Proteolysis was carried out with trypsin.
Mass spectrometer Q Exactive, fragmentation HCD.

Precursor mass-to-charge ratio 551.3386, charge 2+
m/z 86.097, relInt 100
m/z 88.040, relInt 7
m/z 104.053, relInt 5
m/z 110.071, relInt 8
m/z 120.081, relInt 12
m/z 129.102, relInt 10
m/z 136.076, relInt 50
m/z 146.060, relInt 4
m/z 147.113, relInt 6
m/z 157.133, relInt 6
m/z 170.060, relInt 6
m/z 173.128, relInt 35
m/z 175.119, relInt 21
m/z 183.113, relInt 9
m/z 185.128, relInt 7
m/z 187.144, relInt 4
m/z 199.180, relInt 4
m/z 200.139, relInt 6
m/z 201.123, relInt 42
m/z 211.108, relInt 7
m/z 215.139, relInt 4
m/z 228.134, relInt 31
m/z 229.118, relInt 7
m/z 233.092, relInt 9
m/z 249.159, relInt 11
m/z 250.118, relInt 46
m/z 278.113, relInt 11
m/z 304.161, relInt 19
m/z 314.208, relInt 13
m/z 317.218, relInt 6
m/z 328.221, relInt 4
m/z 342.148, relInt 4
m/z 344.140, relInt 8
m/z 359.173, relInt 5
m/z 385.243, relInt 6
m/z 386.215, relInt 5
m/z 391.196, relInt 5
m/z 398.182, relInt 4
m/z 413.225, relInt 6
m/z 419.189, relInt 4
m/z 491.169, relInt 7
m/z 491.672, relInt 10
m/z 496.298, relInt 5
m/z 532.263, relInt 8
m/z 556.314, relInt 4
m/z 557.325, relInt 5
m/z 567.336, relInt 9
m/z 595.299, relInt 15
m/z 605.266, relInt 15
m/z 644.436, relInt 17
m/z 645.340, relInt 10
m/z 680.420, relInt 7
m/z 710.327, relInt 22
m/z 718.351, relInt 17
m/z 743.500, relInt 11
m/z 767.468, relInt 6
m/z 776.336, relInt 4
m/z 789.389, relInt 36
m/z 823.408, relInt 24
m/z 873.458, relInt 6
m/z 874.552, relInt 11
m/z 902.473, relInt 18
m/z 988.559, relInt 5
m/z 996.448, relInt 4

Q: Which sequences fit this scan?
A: INMVTLLVAK (99%)

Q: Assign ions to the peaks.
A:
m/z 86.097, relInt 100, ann immonium L/I
m/z 88.040, relInt 7, ann ?
m/z 104.053, relInt 5, ann immonium M
m/z 110.071, relInt 8, ann ?
m/z 120.081, relInt 12, ann ?
m/z 129.102, relInt 10, ann y1-H2O
m/z 136.076, relInt 50, ann ?
m/z 146.060, relInt 4, ann ?
m/z 147.113, relInt 6, ann y1
m/z 157.133, relInt 6, ann ?
m/z 170.060, relInt 6, ann ?
m/z 173.128, relInt 35, ann ?
m/z 175.119, relInt 21, ann ?
m/z 183.113, relInt 9, ann ?
m/z 185.128, relInt 7, ann ?
m/z 187.144, relInt 4, ann ?
m/z 199.180, relInt 4, ann ?
m/z 200.139, relInt 6, ann a2
m/z 201.123, relInt 42, ann y2-NH3
m/z 211.108, relInt 7, ann b2-NH3
m/z 215.139, relInt 4, ann ?
m/z 228.134, relInt 31, ann b2
m/z 229.118, relInt 7, ann ?
m/z 233.092, relInt 9, ann ?
m/z 249.159, relInt 11, ann ?
m/z 250.118, relInt 46, ann ?
m/z 278.113, relInt 11, ann ?
m/z 304.161, relInt 19, ann ?
m/z 314.208, relInt 13, ann y6-NH3(2+)
m/z 317.218, relInt 6, ann y3
m/z 328.221, relInt 4, ann int(TLL)
m/z 342.148, relInt 4, ann b3-NH3
m/z 344.140, relInt 8, ann ?
m/z 359.173, relInt 5, ann b3
m/z 385.243, relInt 6, ann ?
m/z 386.215, relInt 5, ann ?
m/z 391.196, relInt 5, ann ?
m/z 398.182, relInt 4, ann ?
m/z 413.225, relInt 6, ann ?
m/z 419.189, relInt 4, ann ?
m/z 491.169, relInt 7, ann ?
m/z 491.672, relInt 10, ann ?
m/z 496.298, relInt 5, ann ?
m/z 532.263, relInt 8, ann ?
m/z 556.314, relInt 4, ann ?
m/z 557.325, relInt 5, ann ?
m/z 567.336, relInt 9, ann ?
m/z 595.299, relInt 15, ann ?
m/z 605.266, relInt 15, ann ?
m/z 644.436, relInt 17, ann y6
m/z 645.340, relInt 10, ann ?
m/z 680.420, relInt 7, ann ?
m/z 710.327, relInt 22, ann ?
m/z 718.351, relInt 17, ann ?
m/z 743.500, relInt 11, ann y7
m/z 767.468, relInt 6, ann ?
m/z 776.336, relInt 4, ann ?
m/z 789.389, relInt 36, ann ?
m/z 823.408, relInt 24, ann ?
m/z 873.458, relInt 6, ann ?
m/z 874.552, relInt 11, ann y8
m/z 902.473, relInt 18, ann ?
m/z 988.559, relInt 5, ann ?
m/z 996.448, relInt 4, ann ?
Probable co-eluting peptide: SLIALWDER/2 at m/z 551.80, with y1 175.119, y2 304.161, b4 385.243, y3 419.189, y4 605.266, y5 718.351, y6 789.389, y7 902.473